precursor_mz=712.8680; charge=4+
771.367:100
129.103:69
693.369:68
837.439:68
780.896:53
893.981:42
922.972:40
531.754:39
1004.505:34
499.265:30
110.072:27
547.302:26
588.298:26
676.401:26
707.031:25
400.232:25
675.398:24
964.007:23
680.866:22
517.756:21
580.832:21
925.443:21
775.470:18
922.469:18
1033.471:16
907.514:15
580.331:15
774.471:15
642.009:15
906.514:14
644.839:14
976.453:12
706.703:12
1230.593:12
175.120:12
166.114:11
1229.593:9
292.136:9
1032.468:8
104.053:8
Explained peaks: 175.120 y1+ +R, 166.114 y2++ +R, 499.265 y10++, 780.896 y15++, 837.439 y16++ +L, 893.981 y17++ +L, 642.009 y18+++ +H, 693.369 y20+++ +PG, 771.367 b7+, 925.443 b9+ +PG, 531.754 b10++ +H, 588.298 b11++ +L, 644.839 b12++ +L, 110.072 imm. H
Peptide: RVPDSTDPGHLLFTVTDTGAGGPPERR (prob. 90%)
Elemental formula: C122H194N38O41
Mass error: +5.8 ppm
Bond coverage: 8 of 26
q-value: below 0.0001
Protein: Response regulator (DVU_2580, Q728M3)
Organism: Nitratidesulfovibrio vulgaris
Residues whose order the peaks leave open: R1-D7, P8-G9, F13-D17, T18-E25
Likely also present: KYGGPDEIDGPVMVKFPGAR, 3+, precursor 711.70. Ions: 400.232 y4+, 547.302 y5+, 675.398 y6+, 774.471 y7+, 1032.468 b10+

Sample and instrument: Species listed for the study: Nitratidesulfovibrio vulgaris str. Hildenborough and Methanococcus maripaludis S2. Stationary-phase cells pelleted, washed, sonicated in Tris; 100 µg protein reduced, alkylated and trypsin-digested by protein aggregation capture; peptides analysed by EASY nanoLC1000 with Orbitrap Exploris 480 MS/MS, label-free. Experimental condition: material: whole cells; medium: CCMA medium, anaerobic, 37 °C; time: stationary phase. Digestion protease: trypsin. For these measurements the instrument was Orbitrap Exploris 480 and fragmentation was done by HCD.